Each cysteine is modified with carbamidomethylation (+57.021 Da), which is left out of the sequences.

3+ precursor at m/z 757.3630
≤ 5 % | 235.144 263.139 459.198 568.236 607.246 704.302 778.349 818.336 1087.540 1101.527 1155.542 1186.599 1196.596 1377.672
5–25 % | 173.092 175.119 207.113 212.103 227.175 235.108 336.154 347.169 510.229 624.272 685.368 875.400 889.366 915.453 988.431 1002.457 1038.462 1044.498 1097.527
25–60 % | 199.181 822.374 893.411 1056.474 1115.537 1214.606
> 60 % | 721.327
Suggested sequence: LLTGYHTEEAVYATPNYGDR
Certainty: almost certain, 99%
Lower-ranked matches: none found
PTMs: none
Calculated mass: 2269.0651 Da
Mass error: +0.9 ppm
Intensity explained: 92%
Cleavages seen: 13 of 19
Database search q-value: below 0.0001
Protein: Uncharacterized protein (LtaPh_3522600, A0A640KTP1)
Protein positions: 63-82
Taxon: Leishmania tarentolae
Observed mass: 2269.067 Da
Order not fixed by the main ion series: T3-H6, T7-E8, G18-D19
Assignments: 173.09 is internal-AT; 175.12 is y1; 199.18 is a2; 207.11 is internal-YA-CO; 212.10 is internal-PN; 227.18 is b2; 235.11 is internal-YA; 235.14 is internal-VY-CO; 263.14 is internal-VY; 336.15 is internal-YAT; 347.17 is y3; 459.20 is internal-TGYH; 510.23 is y4; 607.25 is y5-NH3; 624.27 is y5; 685.37 is b6; 704.30 is y6-NH3; 721.33 is y6; 822.37 is y7; 875.40 is y8-H2O; 893.41 is y8; 915.45 is b8; 1038.46 is y9-H2O; 1044.50 is b9; 1056.47 is y9; 1087.54 is a10; 1097.53 is b10-H2O; 1115.54 is b10; 1155.54 is y10; 1196.60 is b11-H2O; 1214.61 is b11; 1377.67 is b12

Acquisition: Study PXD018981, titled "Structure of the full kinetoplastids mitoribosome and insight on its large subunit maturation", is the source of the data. The study covers Leishmania tarentolae and Trypanosoma cruzi cruzi. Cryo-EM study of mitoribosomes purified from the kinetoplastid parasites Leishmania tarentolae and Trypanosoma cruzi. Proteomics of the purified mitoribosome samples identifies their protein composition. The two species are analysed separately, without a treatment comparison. Proteins were subjected to digestion with trypsin. Tandem mass spectra were obtained on Q Exactive by means of HCD fragmentation.